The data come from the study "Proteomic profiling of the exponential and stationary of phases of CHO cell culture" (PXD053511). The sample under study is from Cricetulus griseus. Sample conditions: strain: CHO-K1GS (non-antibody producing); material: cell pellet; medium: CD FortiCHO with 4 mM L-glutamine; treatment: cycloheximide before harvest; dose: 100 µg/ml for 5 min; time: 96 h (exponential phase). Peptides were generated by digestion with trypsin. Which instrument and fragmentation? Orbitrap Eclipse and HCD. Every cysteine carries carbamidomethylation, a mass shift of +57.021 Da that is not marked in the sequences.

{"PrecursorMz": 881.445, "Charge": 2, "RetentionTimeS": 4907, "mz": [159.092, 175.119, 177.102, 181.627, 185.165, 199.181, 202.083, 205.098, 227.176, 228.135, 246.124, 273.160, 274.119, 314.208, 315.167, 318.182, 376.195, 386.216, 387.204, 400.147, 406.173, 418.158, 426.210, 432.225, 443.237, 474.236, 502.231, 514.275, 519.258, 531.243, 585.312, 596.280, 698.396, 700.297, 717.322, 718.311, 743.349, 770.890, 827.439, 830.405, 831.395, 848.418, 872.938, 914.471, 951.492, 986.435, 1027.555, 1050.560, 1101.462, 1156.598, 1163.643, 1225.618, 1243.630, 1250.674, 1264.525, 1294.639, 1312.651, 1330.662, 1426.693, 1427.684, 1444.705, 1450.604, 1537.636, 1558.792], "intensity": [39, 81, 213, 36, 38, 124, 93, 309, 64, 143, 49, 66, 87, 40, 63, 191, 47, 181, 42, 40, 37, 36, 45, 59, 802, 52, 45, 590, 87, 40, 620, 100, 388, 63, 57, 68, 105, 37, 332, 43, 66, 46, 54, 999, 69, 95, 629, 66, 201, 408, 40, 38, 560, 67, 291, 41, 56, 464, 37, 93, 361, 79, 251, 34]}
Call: GFLNSSELSELAAGPNR [secure, 99%]
Modifications: none
Formula: C75H120N22O27
Calculated monoisotopic mass: 1760.8693 Da
Intensity explained: 78%
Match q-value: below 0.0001
Protein's organism: Cricetulus griseus
Precursor neutral mass: 1760.875 Da
Assignments: 175.12 is y(1), 386.22 is y(3), 443.24 is y(4), 514.28 is y(5), 585.31 is y(6), 698.40 is y(7), 827.44 is y(8), 914.47 is y(9), 1027.56 is y(10), 1156.60 is y(11), 1243.63 is y(12), 1330.66 is y(13), 1444.71 is y(14), 205.10 is b(2), 318.18 is b(3), 432.23 is b(4), 519.26 is b(5), 848.42 is b(8), 426.21 is y(4)-NH3, 1225.62 is y(12)-H2O, 1312.65 is y(13)-H2O, 1426.69 is y(14)-H2O, 1427.68 is y(14)-NH3, 770.89 is y(15)-NH3++, 502.23 is b(5)-NH3, 717.32 is b(7)-H2O, 718.31 is b(7)-NH3, 830.41 is b(8)-H2O, 831.40 is b(8)-NH3, 177.10 is a(2), 872.94 is precursor-NH3++, 202.08 is internal NS, 228.14 is internal LN, 315.17 is internal LNS, 418.16 is internal NSSE
Probably mixed in: LISWYDNEFGYSNR, 2+, precursor 882.41. Ions: 227.18 is b(2), 314.21 is b(3), 376.20 is y(3), 596.28 is y(5), 743.35 is y(6), 986.44 is y(8), 1101.46 is y(9), 1264.53 is y(10), 1450.60 is y(11), 1537.64 is y(12)